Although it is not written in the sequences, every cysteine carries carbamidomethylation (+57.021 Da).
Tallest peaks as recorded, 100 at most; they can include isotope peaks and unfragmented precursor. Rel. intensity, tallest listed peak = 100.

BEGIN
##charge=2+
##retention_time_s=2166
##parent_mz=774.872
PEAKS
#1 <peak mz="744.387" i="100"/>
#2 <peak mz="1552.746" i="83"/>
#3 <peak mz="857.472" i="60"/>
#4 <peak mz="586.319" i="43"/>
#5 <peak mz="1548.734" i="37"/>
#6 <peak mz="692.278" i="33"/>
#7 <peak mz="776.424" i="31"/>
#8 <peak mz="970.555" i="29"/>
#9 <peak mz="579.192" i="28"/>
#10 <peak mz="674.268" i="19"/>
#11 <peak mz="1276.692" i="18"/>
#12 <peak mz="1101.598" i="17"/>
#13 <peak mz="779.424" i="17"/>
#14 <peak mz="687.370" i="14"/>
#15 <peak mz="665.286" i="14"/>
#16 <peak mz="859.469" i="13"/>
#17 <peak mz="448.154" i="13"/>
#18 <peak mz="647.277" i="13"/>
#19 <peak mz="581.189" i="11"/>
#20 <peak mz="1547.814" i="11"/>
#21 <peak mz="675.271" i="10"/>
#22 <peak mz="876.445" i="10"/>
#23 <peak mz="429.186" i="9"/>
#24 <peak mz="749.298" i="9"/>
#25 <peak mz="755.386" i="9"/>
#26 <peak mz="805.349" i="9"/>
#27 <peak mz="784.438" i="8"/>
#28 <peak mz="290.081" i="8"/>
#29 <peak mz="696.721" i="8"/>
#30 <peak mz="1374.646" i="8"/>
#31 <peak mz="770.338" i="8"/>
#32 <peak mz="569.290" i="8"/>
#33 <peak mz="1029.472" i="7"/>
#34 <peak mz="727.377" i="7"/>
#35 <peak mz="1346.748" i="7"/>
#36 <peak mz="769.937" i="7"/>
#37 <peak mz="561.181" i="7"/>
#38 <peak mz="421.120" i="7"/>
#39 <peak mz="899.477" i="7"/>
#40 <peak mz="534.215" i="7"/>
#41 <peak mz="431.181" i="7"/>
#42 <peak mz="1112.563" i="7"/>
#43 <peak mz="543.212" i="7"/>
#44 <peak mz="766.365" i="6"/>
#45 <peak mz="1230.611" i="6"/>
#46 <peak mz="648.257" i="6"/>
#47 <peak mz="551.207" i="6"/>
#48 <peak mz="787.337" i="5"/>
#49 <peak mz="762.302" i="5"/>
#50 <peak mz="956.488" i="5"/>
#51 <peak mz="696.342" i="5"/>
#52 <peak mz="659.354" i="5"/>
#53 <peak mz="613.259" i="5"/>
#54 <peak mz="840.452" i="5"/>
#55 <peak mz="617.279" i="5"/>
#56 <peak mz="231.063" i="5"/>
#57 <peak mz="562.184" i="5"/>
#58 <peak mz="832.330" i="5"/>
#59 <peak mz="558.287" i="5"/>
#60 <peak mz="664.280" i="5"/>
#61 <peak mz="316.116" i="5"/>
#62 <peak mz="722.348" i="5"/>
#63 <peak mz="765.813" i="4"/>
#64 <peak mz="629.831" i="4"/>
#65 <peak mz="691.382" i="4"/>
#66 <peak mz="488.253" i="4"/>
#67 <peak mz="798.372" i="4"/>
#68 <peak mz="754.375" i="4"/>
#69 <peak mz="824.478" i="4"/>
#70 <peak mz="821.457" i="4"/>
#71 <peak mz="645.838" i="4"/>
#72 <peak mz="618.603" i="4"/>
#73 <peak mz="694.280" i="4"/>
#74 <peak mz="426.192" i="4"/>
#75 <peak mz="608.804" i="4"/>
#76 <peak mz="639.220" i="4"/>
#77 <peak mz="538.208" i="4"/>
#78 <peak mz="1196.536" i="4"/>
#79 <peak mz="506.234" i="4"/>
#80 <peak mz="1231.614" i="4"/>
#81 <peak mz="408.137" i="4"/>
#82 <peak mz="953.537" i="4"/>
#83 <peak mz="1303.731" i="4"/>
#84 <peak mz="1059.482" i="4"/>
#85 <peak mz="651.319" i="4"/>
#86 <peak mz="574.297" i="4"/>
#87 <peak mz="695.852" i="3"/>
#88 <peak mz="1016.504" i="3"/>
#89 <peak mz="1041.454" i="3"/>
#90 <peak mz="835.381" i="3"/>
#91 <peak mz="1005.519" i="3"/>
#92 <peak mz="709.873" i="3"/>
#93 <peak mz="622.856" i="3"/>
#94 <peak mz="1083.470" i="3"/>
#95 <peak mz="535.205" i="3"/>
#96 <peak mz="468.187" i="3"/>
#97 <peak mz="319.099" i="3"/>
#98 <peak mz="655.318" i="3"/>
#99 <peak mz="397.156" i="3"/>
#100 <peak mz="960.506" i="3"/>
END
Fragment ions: 586.319 is y5; 687.370 is y6 +T; 744.387 is y7 +G; 857.472 is y8 +I; 970.555 is y9 +L; 1101.598 is y10 +M; 695.852 is y12 2+ +CE; 448.154 is b4; 579.192 is b5 +M; 692.278 is b6 +L; 805.349 is b7 +I; 569.290 is y5-NH3; 840.452 is y8-NH3; 953.537 is y9-NH3; 722.348 is y13-H2O 2+; 561.181 is b5-H2O; 674.268 is b6-H2O; 787.337 is b7-H2O; 664.280 is a6; 766.365 is precursor-NH3 2+; 1548.734 is precursor; 290.081 is CE internal; 421.120 is CEM internal; 562.184 is b5-H2O iso1; 675.271 is b6-H2O iso1
Assignment: SACEMLIGTPDNLK (confidence 99%)
Backbone bonds with an ion: 7 of 13
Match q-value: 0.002
Taxon: Flavobacterium johnsoniae
Precursor neutral mass: 1547.729 Da
Order not shown by the fragments: S1-A2, C3-E4, P10-K14

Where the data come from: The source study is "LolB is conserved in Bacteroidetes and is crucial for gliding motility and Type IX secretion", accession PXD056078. Sample from Flavobacterium johnsoniae. Membranes pelleted by ultracentrifugation, inner membrane solubilized with N-lauroylsarcosine; FASP trypsin digestion; nanoElute2 60 min gradient, C18 25 cm column; timsTOF Pro PASEF; PEAKS label-free quantification. Digestion: trypsin. The instrument was timsTOF Pro.